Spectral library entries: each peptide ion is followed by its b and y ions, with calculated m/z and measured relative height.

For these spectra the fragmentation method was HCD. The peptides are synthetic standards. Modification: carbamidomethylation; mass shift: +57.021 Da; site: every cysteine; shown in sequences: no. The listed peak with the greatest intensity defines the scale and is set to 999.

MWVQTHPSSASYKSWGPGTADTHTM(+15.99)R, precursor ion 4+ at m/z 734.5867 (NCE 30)
175.119 94 y1+
280.634 47 y4++
318.127 999 b2+
322.154 42 y2+
331.158 186 y5++
388.671 23 y6++
417.195 142 b3+
423.202 102 y3+
424.190 24 y7++
551.751 283 y10++
560.261 104 y4+
580.262 317 y11++
604.277 31 y16+++
646.302 53 b5+
661.309 189 y5+
673.301 192 y12++
716.817 257 y13++
718.329 288 y20+++
759.013 36 b21+++
764.015 146 y21+++
776.336 150 y6+
780.865 104 y14++
783.361 134 b6+
797.698 106 y22+++
840.384 175 y23+++
847.373 150 y7+
873.407 957 y24+++
935.433 211 y25+++
948.420 47 y8+
984.947 91 y18++
1005.442 108 y9+
1028.463 111 y19++
1044.983 219 b19++
1076.990 504 y20++
1102.495 167 y10+
1159.516 198 y11+
1432.627 52 y13+

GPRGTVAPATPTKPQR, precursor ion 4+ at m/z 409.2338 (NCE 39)
155.081 139 b2+
175.119 493 y1+
200.619 65 y3++
264.666 43 y4++
303.178 64 y2+
311.183 89 b3+
332.526 51 y9+++
363.716 504 y6++
368.204 34 b4+
389.228 38 y11+++
400.230 991 y3+
412.235 47 b13+++
414.240 130 y7++
469.252 240 b5+
498.285 65 y9++
528.325 316 y4+
568.320 500 b6+
629.373 451 y5+
639.357 303 b7+
726.426 999 y6+
827.473 160 y7+
898.510 132 y8+

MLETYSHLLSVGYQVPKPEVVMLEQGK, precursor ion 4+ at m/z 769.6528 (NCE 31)
147.113 87 y1+
204.134 233 y2+
245.132 999 b2+
332.193 230 y3+
353.184 31 y6++
374.174 216 b3+
402.718 21 y7++
431.692 64 b7++
452.251 47 y12+++
452.252 47 y8++
461.235 205 y4+
475.222 47 b4+
488.234 80 b8++
544.776 27 b9++
565.300 172 y10++
574.320 244 y5+
588.292 60 b10++
629.347 67 y11++
666.337 43 b12++
677.874 424 y12++
705.360 262 y6+
727.408 192 y13++
784.431 113 y21+++
791.437 115 y14++
804.428 116 y7+
813.442 99 y22+++
862.376 72 b7+
867.796 117 y23+++
872.969 100 y15++
901.479 653 y24+++
901.479 653 y16++
903.497 76 y8+
944.493 666 y25+++
951.014 134 y17++
975.460 110 b8+
982.188 292 y26+++
994.530 273 y18++
1032.539 29 y9+
1051.072 241 y19++
1088.544 100 b9+
1107.614 125 y20++
1129.592 475 y10+
1175.577 77 b10+
1176.143 41 y21++
1219.659 41 y22++
1251.642 31 b22++
1274.645 40 b11+
1331.666 54 b12+
1354.740 451 y12+
1453.808 34 y13+
1721.857 19 b15+

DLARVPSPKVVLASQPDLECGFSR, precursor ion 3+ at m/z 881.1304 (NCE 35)
175.119 367 y1+
229.118 199 b2+
262.151 54 y2+
300.155 45 b3+
370.208 26 b7++
409.219 49 y3+
418.735 29 b8++
456.257 233 b4+
466.241 109 y4+
482.782 107 b9++
532.317 493 b10++
540.743 97 y9++
555.325 419 b5+
581.851 204 b11++
626.271 259 y5+
652.378 55 b6+
673.911 37 b13++
739.410 810 b7+
755.314 133 y6+
781.457 30 b15++
868.398 454 y7+
964.557 159 b9+
983.425 100 y8+
1080.478 999 y9+
1208.536 50 y10+
1295.568 210 y11+
1366.606 130 y12+

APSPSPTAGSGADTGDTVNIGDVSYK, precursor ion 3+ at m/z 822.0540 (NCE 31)
147.113 110 y1+
169.097 149 b2+
256.129 104 b3+
310.176 220 y2+
397.208 372 y3+
496.277 331 y4+
611.304 110 y5+
668.325 804 y6+
766.373 59 b9+
781.409 360 y7+
853.405 77 b10+
895.452 999 y8+
910.427 76 b11+
981.464 117 b12+
994.520 256 y9+
1095.568 146 y10+
1197.538 61 b14+
1210.595 137 y11+
1267.616 165 y12+

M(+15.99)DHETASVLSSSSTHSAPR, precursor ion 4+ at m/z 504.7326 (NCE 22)
343.209 13 y3+
377.191 103 y11+++
394.648 18 b7++
410.214 14 y12+++
421.709 77 y8++
444.182 43 b8++
465.225 240 y9++
500.724 85 b9++
508.741 999 y10++
544.240 16 b10++
565.283 585 y11++
614.818 52 y12++
658.334 45 y13++
701.256 71 b6+
788.288 148 b7+
887.356 200 b8+
1016.476 14 y10+

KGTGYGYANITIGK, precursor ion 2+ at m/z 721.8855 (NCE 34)
147.113 244 y1+
186.124 289 b2+
204.134 999 y2+
287.171 60 b3+
317.218 381 y3+
344.193 35 b4+
364.174 13 b7++
399.693 31 b8++
418.266 294 y4+
456.714 62 b9++
507.256 85 b5+
513.256 26 b10++
531.350 56 y5+
563.780 111 b11++
564.278 107 b6+
645.393 67 y6+
648.833 6 b13++
716.430 84 y7+
727.341 159 b7+
798.378 187 b8+
912.421 490 b9+
936.515 121 y9+
1025.505 154 b10+
1099.578 35 y10+
1126.553 160 b11+
1156.600 44 y11+
1239.637 52 b12+
1257.647 28 y12+
1296.658 27 b13+
1314.669 74 y13+